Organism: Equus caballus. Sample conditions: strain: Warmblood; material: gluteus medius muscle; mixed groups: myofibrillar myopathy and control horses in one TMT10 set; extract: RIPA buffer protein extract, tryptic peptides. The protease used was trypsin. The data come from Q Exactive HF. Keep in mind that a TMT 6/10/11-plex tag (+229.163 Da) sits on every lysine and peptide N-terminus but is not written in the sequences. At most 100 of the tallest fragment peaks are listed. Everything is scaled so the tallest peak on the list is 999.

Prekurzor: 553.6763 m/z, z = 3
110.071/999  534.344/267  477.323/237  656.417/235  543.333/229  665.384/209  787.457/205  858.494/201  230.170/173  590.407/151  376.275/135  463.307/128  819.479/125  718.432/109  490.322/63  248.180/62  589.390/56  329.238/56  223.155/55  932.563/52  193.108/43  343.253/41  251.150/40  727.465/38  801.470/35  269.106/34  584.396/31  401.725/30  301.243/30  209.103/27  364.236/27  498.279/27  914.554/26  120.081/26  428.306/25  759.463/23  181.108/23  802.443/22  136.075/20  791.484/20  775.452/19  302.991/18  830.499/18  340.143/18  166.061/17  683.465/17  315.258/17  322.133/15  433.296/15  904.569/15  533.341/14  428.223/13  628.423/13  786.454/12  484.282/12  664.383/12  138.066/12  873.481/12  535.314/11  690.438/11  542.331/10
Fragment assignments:
376.275: y1 +K
477.323: y2 +T
590.407: y3 +I
727.465: y4 +H
364.236: y4++
343.253: b1 +L
490.322: b2 +F
589.390: b3 +V
718.432: b4 +E
819.479: b5 +T
932.563: b6 +L
535.314: b7++ +H
801.470: b5-H2O
914.554: b6-H2O
315.258: a1
690.438: a4
791.484: a5
904.569: a6
223.155: int. LH-CO
251.150: int. LH
110.071: imm. H
120.081: imm. F
230.170: cleaved tag
Leading candidate: LFVETLHITK
How sure: 99%
Next best: none
Mods: only the fixed ones
Error: -6.1 ppm
Taxon: Equus caballus
Neutral mass: 1658.007 Da
Residues the ladder does not order: none